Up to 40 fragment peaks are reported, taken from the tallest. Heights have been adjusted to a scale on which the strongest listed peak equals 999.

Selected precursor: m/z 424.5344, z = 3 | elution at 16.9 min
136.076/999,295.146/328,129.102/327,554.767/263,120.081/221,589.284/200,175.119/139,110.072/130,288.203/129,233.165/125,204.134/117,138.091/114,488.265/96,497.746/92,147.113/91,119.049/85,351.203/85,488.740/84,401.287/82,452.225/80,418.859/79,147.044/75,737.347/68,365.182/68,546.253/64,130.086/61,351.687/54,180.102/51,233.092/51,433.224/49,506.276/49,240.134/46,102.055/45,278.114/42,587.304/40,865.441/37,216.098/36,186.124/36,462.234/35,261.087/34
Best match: YNEKEEQFGK
Confidence: 0.99
Also possible: n/a
Calculated mass: 1270.5830 Da; Mass error: -1.3 ppm; Explained intensity: 60%; Backbone bonds with an ion: 8 of 9; Protein's organism: Bacillus subtilis; Observed mass: 1270.581 Da
Identified fragments:
147.113,y1
204.134,y2
351.203,y3
240.134,y4(2+)
737.347,y6
865.441,y7
433.224,y7(2+)
497.746,y8(2+)
554.767,y9(2+)
278.114,b2
129.102,y1-H2O
130.086,y1-NH3
186.124,y2-H2O
462.234,y4-NH3
488.740,y8-H2O(2+)
546.253,y9-NH3(2+)
261.087,b2-NH3
418.859,parent-NH3(3+)
102.055,imm E
120.081,imm F
136.076,imm Y

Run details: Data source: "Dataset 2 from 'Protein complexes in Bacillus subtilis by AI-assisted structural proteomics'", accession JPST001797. The sample material stems from Bacillus subtilis subsp. subtilis str. 168. Sample conditions: strain: 168; material: cell debris (insoluble fraction); treatment: in-cell crosslinking with DSSO; fraction: SCX 14. The digest was prepared with trypsin. These spectra were measured on Q Exactive HF.